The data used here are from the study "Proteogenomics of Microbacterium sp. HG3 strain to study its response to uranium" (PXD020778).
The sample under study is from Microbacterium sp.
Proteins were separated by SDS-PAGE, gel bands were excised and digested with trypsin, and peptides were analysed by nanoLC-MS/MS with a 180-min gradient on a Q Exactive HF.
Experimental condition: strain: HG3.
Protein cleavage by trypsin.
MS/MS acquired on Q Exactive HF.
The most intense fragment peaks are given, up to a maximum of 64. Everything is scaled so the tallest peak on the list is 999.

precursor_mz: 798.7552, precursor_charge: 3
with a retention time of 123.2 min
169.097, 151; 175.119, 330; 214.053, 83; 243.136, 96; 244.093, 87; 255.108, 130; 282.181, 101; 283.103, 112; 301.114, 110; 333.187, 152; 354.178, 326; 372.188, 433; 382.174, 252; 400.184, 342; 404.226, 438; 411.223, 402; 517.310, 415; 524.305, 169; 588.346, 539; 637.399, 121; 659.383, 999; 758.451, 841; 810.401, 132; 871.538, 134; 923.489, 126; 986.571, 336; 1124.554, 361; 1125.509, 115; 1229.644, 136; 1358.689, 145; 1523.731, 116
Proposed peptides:
* EGGGVPAIELIENEDIVAALASAR	0.99
Modified residues: none | Calculated mass: 2393.2438 Da | Precursor error: -0.0 ppm | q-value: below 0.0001 | Measured neutral mass: 2393.244 Da | Stretches of unproven order: E1-G3, P6-E9, N13-E14, S22-A23
Identified fragments:
169.097, 151 internal-PA; 175.119, 330 y1; 214.053, 83 none; 243.136, 96 internal-IE; 244.093, 87 b3; 255.108, 130 none; 282.181, 101 internal-PAI; 283.103, 112 b4-H2O; 301.114, 110 b4; 333.187, 152 y3; 354.178, 326 none; 372.188, 433 a5; 382.174, 252 b5-H2O; 400.184, 342 b5; 404.226, 438 y4; 411.223, 402 internal-PAIE; 517.310, 415 y5; 524.305, 169 internal-PAIEL; 588.346, 539 y6; 637.399, 121 none; 659.383, 999 y7; 758.451, 841 y8; 810.401, 132 b9; 871.538, 134 y9; 923.489, 126 b10; 986.571, 336 y10; 1124.554, 361 none; 1125.509, 115 none; 1229.644, 136 y12; 1358.689, 145 y13; 1523.731, 116 b15